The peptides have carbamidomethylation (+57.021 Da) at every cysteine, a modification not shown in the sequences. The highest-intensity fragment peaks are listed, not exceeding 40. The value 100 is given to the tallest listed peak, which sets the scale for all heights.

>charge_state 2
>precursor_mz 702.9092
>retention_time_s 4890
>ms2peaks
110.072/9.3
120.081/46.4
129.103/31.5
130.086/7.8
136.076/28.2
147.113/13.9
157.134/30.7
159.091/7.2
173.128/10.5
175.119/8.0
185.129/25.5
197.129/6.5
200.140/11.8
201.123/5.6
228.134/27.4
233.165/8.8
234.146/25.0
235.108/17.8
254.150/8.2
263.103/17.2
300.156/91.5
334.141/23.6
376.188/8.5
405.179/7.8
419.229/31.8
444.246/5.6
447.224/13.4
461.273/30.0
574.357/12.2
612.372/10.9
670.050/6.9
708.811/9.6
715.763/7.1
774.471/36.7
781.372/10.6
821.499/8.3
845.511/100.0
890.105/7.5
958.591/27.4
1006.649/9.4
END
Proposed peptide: IADFIASILNISK
ID confidence: 99%
Formula: C65H109N15O19 | Calculated mass: 1403.8024 Da | Precursor error: +1.0 ppm | Bonds covered: 9 of 12 | Measured neutral mass: 1403.804 Da | Residues the ladder does not order: I1-A2, S7-I8, N10-I11
Fragment annotation: 147.11: y1, 234.15: y2, 461.27: y4, 574.36: y5, 774.47: y7, 845.51: y8, 958.59: y9, 185.13: b2, 300.16: b3, 447.22: b4, 129.10: y1-H2O, 130.09: y1-NH3, 444.25: y4-NH3, 157.13: a2, 419.23: a4, 173.13: internal SI-CO, 200.14: internal LN-CO, 201.12: internal SI, 228.13: internal LN, 235.11: internal DF-CO, 263.10: internal DF, 334.14: internal ADF, 376.19: internal DFI, 120.08: imm(F)

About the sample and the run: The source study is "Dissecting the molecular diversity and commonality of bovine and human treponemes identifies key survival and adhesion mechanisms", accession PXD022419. Conditions of this sample: organism: Treponema phagedenis; material: cell pellet. Enzyme: trypsin. Data were collected on Q Exactive.